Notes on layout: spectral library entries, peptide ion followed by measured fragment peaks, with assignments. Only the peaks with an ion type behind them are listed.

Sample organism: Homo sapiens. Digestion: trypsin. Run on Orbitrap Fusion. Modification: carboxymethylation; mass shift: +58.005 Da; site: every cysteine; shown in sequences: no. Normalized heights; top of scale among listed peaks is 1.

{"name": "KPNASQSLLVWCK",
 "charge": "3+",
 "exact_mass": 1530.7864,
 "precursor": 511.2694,
 "productMz": [494.210, 706.366, 713.364, 593.280, 308.129, 695.353, 129.102, 826.448, 626.329, 147.113, 159.092, 348.178, 173.129, 809.432, 185.165, 480.258, 906.490, 201.125, 348.102, 498.269, 819.450, 130.086, 286.156, 939.530, 290.119, 411.240, 808.431, 477.182, 283.141, 357.187, 322.189, 608.313, 213.161, 314.210, 212.105, 320.108],
 "rel": [1.000, 0.908, 0.805, 0.750, 0.650, 0.551, 0.505, 0.405, 0.263, 0.245, 0.214, 0.196, 0.195, 0.175, 0.155, 0.154, 0.138, 0.133, 0.132, 0.132, 0.131, 0.119, 0.110, 0.109, 0.103, 0.092, 0.083, 0.077, 0.076, 0.073, 0.065, 0.057, 0.055, 0.049, 0.049, 0.046],
 "ann": ["y3", "y5", "b7", "y4", "y2", "b7-18", "y1-18", "b8", "b6", "y1", "imm. W", "b7-18^2", "int. SL-28", "b8-17", "int. LV-28", "b5-18", "y7", "int. SL", "int. WC", "b5", "y6", "y1-17", "int. VW", "b9", "y2-18", "b4", "b8-18", "y3-17", "int. PNA", "b7^2", "b3-18", "b6-18", "int. LV", "int. SLL", "int. PN", "int. WC-28"]}
Match confidence: almost certain

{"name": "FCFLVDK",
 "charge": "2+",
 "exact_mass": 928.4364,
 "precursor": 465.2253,
 "productMz": [120.081, 281.097, 262.141, 309.092, 361.210, 261.161, 621.364, 782.382, 233.165, 147.113, 422.178, 474.293, 129.103, 130.086],
 "rel": [1.000, 0.587, 0.279, 0.258, 0.212, 0.197, 0.193, 0.173, 0.172, 0.115, 0.115, 0.097, 0.078, 0.061],
 "ann": ["imm. F", "a2", "y2", "b2", "y3", "int. FL", "y5", "y6", "int. FL-28", "y1", "int. CFL", "y4", "y1-18", "y1-17"]}
Match confidence: almost certain

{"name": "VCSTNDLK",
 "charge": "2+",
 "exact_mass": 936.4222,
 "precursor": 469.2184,
 "productMz": [233.096, 677.351, 129.102, 838.368, 147.113, 260.197, 418.161, 130.086, 489.270, 261.092, 331.127, 590.317],
 "rel": [1.000, 0.953, 0.903, 0.656, 0.561, 0.387, 0.241, 0.240, 0.141, 0.136, 0.114, 0.114],
 "ann": ["a2", "y6", "y1-18", "y7", "y1", "y2", "int. STND", "y1-17", "y4", "b2", "int. TND", "y5"]}
Match confidence: almost certain

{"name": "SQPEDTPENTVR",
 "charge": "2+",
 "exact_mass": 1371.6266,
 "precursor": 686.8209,
 "productMz": [579.281, 1157.548, 715.376, 931.458, 216.099, 816.422, 227.105, 443.178, 342.130, 570.278, 199.109, 1060.498, 175.118],
 "rel": [1.000, 0.796, 0.618, 0.385, 0.365, 0.345, 0.204, 0.188, 0.179, 0.176, 0.169, 0.158, 0.129],
 "ann": ["y10^2", "y10", "y6", "y8", "b2", "y7", "int. PE", "int. PEDT", "int. PED", "y10-18^2", "int. TP", "y9", "y1"]}
Match confidence: almost certain